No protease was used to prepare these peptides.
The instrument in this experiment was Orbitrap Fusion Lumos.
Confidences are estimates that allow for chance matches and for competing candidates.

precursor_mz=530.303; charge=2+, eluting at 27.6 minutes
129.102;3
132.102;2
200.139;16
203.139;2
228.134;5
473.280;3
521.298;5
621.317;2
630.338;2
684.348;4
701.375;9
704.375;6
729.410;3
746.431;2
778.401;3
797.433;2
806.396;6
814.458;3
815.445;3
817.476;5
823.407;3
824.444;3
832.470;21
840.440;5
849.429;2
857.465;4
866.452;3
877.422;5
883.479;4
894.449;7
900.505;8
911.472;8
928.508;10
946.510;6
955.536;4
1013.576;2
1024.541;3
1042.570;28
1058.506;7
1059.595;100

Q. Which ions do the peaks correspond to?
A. [(1059.60, "precursor"), (832.47, "y7"), (200.14, "a2"), (928.51, "b8"), (911.47, "b8-NH3"), (900.51, "a8"), (704.38, "y6"), (840.44, "b7-NH3"), (228.13, "b2"), (521.30, "precursor-H2O 2+"), (857.47, "b7"), (473.28, "y8 2+"), (729.41, "b6"), (815.45, "y7-NH3"), (203.14, "y2"), (132.10, "y1")]

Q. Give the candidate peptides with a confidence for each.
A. NLKKMNQAL (firm)

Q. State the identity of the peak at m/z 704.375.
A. Ion y6 is the peak at m/z 704.375: the last 6 residues (KMNQAL), charge 1+.

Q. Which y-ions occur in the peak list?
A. y1, y2, y6, y7 and y8.

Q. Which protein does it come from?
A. HAUS augmin-like complex subunit 2 (HAUS2, Q9NVX0), residues 162 to 170.